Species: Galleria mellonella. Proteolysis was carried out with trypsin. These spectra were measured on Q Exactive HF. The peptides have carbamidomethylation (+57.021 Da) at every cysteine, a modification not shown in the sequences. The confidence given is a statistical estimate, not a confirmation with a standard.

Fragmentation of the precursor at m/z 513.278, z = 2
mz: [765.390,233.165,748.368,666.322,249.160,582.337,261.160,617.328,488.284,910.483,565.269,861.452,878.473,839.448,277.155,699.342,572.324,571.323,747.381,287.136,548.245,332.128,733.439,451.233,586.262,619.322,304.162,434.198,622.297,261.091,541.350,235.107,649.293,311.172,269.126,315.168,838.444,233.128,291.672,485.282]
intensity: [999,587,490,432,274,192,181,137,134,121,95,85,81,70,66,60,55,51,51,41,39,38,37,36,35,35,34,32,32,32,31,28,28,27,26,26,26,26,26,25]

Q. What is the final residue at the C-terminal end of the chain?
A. R (arginine).

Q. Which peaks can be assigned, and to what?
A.
y2+ 304.16
y3+ 451.23
y4+ 565.27
y5+ 666.32
y6+ 765.39
y7+ 878.47
b2+ 261.16
y2-NH3+ 287.14
y4-NH3+ 548.25
y5-NH3+ 649.29
y6-H2O+ 747.38
y6-NH3+ 748.37
y7-NH3+ 861.45
a2+ 233.17
VTN internal 315.17

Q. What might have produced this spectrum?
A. FIVTNFER
Confidence: near certain

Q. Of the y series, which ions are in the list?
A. y2, y3, y4, y5, y6 and y7.

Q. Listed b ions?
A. b2.

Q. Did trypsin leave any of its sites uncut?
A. There are none.

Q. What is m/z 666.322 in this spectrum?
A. The signal at m/z 666.322 corresponds to y5+, namely the last 5 residues (TNFER), charge 1+.